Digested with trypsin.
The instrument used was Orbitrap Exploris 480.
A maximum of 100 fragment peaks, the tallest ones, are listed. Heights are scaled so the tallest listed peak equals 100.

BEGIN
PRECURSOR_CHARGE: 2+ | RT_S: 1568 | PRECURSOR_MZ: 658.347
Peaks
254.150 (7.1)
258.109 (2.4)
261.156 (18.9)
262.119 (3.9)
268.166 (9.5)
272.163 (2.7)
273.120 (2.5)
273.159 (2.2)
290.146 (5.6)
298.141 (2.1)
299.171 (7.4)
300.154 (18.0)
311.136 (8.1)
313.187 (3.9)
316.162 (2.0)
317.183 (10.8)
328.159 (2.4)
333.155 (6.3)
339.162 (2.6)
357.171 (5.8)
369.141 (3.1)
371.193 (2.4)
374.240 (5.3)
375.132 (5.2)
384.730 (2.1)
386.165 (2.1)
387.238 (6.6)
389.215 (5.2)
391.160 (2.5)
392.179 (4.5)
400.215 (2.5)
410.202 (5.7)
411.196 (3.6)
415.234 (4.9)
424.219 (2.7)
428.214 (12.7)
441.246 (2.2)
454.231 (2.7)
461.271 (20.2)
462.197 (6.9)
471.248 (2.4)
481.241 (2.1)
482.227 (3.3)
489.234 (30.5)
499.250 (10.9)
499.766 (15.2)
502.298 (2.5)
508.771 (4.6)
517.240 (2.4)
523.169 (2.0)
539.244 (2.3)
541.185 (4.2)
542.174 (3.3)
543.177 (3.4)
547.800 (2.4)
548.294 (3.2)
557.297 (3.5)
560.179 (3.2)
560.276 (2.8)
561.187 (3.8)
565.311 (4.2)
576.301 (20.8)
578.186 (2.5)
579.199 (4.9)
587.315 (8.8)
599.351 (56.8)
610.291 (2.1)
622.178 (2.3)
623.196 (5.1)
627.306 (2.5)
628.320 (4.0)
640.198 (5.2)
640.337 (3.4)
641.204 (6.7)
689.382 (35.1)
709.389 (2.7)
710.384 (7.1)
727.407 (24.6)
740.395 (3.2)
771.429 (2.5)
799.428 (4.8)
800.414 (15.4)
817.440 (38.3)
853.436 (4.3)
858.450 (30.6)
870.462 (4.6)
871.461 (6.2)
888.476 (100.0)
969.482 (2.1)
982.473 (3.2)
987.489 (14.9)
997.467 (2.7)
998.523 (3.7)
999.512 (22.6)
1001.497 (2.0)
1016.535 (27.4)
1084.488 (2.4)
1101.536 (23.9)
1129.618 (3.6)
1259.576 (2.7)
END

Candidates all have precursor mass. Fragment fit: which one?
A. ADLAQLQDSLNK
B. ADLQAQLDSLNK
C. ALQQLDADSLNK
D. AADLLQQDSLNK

The answer is ADLQAQLDSLNK, option B. Matched ions (b and y): 13 for A, 16 for B, 7 for C and 8 for D.

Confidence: near certain
Assignments:
| m/z | ion |
|---|---|
| 888.476 | y8 |
| 817.440 | y7 |
| 689.382 | y6 |
| 1016.535 | y9 |
| 999.512 | y9-NH3 |
| 576.301 | y5 |
| 461.271 | y4 |
| 261.156 | y2 |
| 300.154 | b3 |
| 800.414 | y7-NH3 |
| 499.766 | y9-H2O++ |
| 428.214 | b4 |
| 499.250 | b5 |
| 410.202 | b4-H2O |
| 374.240 | y3 |
| 799.428 | y7-H2O |
| 508.771 | y9++ |
| 870.462 | y8-H2O |
| 565.311 | y10++ |
| 313.187 | LQA internal |
| 998.523 | y9-H2O |
| 1129.618 | y10 |
| 482.227 | b5-NH3 |
| 740.395 | b7 |
| 272.163 | a3 |
| 627.306 | b6 |
| 400.215 | y7-H2O++ |
| 328.159 | QAQ internal |
| 441.246 | LQAQ internal |
| 481.241 | b5-H2O |